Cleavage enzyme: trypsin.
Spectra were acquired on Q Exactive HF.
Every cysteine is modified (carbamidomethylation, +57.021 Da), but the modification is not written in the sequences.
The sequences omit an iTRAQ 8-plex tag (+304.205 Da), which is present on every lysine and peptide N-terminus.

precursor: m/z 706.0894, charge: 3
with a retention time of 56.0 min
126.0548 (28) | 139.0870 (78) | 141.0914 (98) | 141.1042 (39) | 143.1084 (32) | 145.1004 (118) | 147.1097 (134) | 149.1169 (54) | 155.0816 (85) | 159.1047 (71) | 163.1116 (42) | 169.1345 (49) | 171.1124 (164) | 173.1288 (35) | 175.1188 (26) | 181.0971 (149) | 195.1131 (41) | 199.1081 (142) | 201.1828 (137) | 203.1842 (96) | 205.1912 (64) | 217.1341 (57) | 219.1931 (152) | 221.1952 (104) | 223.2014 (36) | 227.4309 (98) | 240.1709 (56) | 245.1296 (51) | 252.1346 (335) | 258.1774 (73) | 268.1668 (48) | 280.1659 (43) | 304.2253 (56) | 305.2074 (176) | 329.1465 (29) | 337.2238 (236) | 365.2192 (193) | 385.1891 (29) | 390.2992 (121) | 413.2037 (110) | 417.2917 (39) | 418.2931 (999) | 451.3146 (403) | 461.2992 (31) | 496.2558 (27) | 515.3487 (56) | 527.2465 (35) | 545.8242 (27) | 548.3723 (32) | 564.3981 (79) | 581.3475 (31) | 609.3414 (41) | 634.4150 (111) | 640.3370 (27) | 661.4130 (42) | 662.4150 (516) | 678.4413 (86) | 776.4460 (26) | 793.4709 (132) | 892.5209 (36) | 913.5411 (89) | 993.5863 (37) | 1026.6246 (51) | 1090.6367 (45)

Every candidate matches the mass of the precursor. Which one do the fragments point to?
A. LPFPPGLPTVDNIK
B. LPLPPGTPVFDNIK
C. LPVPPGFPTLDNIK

A, that is, LPFPPGLPTVDNIK. Ion types: b and y; matched: 12 for A, 6 for B and 6 for C.

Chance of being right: 0.99
Peak labels:
y1	451.3146
y2	564.3981
y3	678.4413
y4	793.4709
y6	993.5863
y7	1090.6367
y7++	545.8242
b1	418.2931
b2	515.3487
b3	662.4150
b6	913.5411
b7	1026.6246
y3-NH3	661.4130
y4-NH3	776.4460
a1	390.2992
a3	634.4150
int(PG)	155.0816
int(GL)	171.1124
int(PT-H2O)	181.0971
int(PP)	195.1131
int(PT)	199.1081
int(PF-CO)	217.1341
int(PF)	245.1296
int(PPG)	252.1346
int(PGL)	268.1668
int(VDN)	329.1465
int(PPGL)	365.2192
int(PTVD)	413.2037
int(PFPPG)	496.2558
int(PTVDN)	527.2465
int(PFPPGL)	609.3414